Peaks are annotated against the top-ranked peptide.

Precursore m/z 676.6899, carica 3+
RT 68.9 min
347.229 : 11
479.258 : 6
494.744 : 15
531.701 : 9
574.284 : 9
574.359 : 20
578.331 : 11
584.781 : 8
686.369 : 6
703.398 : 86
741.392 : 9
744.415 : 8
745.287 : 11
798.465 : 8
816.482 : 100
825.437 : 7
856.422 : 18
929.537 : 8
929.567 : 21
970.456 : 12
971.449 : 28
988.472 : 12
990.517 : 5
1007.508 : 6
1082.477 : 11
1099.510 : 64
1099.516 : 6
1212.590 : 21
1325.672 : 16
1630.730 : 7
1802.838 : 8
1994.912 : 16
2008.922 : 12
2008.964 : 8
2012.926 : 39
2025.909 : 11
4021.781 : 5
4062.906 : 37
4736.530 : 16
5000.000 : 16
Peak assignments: 347.229 is y3+, 574.359 is y5+, 703.398 is y6+, 816.482 is y7+, 929.567 is y8+, 479.258 is b4+, 578.331 is b5+, 741.392 is b6+, 856.422 is b7+, 971.449 is b8+, 1099.510 is b9+, 1212.590 is b10+, 1325.672 is b11+, 686.369 is y6-NH3+, 798.465 is y7-H2O+, 1082.477 is b9-NH3+
Best match: LIDHVYDDQLLEQVTVK (99%)
Chemical formula: C91H146N22O30
Calculated monoisotopic mass: 2027.0575 Da
Precursor mass error: -4.8 ppm
Observed mass: 2027.048 Da

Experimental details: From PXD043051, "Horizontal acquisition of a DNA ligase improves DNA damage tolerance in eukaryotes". In terms of species, the sample is from Adineta vaga. Conditions of this sample: material: whole animal soluble protein extract. Proteolysis: trypsin. Analysis was carried out on timsTOF Pro.